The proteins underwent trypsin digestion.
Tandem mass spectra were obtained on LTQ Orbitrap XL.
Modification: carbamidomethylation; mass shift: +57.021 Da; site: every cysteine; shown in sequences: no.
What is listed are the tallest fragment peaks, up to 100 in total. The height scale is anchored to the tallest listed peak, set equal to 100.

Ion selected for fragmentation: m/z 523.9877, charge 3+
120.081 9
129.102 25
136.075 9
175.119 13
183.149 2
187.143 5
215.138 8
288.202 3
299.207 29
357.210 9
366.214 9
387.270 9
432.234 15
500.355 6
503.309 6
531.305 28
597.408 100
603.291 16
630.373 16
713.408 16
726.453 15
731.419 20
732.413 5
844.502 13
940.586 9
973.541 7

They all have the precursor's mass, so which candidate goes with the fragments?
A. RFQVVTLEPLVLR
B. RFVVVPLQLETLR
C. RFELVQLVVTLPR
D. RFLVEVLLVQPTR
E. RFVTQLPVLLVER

Answer: A (RFQVVTLEPLVLR).

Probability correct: 0.99
Marked peaks: 120.081 Imm-F; 175.119 y1; 187.143 TL-CO internal; 215.138 TL internal; 288.202 y2; 299.207 y5²⁺; 357.210 b6-H2O²⁺; 366.214 b6²⁺; 387.270 y3; 432.234 b3; 500.355 y4; 503.309 a4; 531.305 b4; 597.408 y5; 630.373 b5; 713.408 b6-H2O; 726.453 y6; 731.419 b6; 844.502 b7; 940.586 y8; 973.541 b8